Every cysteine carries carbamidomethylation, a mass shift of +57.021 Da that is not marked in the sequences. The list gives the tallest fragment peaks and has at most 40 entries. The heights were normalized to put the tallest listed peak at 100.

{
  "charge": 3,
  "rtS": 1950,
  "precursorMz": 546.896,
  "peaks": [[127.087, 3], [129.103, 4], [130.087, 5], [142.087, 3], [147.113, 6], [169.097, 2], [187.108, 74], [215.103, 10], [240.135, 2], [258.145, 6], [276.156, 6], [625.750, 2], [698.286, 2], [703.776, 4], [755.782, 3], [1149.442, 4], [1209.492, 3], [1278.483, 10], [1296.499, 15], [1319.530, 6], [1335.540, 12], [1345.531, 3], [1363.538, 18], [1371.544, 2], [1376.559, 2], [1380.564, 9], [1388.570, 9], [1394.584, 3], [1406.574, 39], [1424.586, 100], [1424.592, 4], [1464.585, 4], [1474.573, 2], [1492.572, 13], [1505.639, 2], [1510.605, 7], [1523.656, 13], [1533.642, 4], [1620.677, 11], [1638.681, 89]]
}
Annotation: 147.11 is y1+ +K; 276.16 is y2+ +E; 1209.49 is y10+; 1424.59 is y12+ +SQ; 1523.66 is y13+ +V; 215.10 is b2+ +DV; 1363.54 is b12+; 1492.57 is b13+ +E; 129.10 is y1-H2O+; 130.09 is y1-NH3+; 258.15 is y2-H2O+; 1319.53 is y11-H2O+; 1406.57 is y12-H2O+; 1505.64 is y13-H2O+; 1345.53 is b12-H2O+; 1474.57 is b13-H2O+; 187.11 is a2+; 1335.54 is a12+; 1464.59 is a13+; 1638.68 is prec+
Possible identities:
* DVSQSSIYSQTEEK + a potassium ion in place of a proton (+37.956 Da) (site open), probability 40%

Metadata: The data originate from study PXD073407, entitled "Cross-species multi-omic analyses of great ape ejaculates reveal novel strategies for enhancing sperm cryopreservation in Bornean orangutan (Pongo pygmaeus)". Species in the dataset: Pan troglodytes and Pongo pygmaeus. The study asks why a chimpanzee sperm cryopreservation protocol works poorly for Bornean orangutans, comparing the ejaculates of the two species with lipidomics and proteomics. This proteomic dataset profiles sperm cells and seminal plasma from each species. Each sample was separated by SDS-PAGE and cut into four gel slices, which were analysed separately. Conditions of this sample: material: seminal plasma. Digestion: trypsin. Instrument of acquisition: Orbitrap Fusion.